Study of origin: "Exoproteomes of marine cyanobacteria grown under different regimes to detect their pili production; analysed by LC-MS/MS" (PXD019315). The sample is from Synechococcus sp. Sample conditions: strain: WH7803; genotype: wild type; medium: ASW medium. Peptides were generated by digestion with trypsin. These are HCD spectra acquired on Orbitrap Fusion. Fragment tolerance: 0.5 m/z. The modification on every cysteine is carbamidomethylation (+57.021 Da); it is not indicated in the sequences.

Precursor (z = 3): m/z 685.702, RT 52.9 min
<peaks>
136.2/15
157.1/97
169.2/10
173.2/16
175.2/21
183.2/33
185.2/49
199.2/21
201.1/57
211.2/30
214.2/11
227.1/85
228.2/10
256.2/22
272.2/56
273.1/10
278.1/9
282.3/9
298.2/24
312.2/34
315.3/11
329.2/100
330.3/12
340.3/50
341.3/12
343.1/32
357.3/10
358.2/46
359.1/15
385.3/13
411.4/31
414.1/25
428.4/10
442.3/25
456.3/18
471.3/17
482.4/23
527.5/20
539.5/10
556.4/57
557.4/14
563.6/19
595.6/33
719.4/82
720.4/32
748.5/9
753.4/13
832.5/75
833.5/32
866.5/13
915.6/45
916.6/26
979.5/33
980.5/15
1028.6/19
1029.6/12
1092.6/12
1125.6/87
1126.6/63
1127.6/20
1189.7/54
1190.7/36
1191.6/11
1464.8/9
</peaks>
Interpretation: AIAEAAPELPLM[Oxidation]LYNIPGR (99%)
Formula: C93H151N23O27S; Intensity explained: 50%; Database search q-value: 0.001; Order not fixed by the main ion series: A1-I2, P7-E8, P17-G18
Annotated peaks:
| m/z | ion |
|---|---|
| 136.2 | immonium Y |
| 157.1 | y1-H2O or a2 |
| 175.2 | y1 |
| 185.2 | b2 |
| 214.2 | y2-H2O |
| 256.2 | b3 |
| 312.2 | y3-NH3 |
| 329.2 | y3 |
| 357.3 | a4 |
| 385.3 | b4 |
| 442.3 | y4 |
| 456.3 | b5 |
| 482.4 | b10++ |
| 527.5 | b6 |
| 556.4 | y5 |
| 557.4 | y5 13C |
| 595.6 | y10++ |
| 719.4 | y6 |
| 720.4 | y6 13C |
| 753.4 | b8 |
| 832.5 | y7 |
| 833.5 | y7 13C |
| 866.5 | b9 |
| 979.5 | y8 |
| 980.5 | y8 13C |
| 1092.6 | y9 |
| 1189.7 | y10 |
| 1190.7 | y10 13C |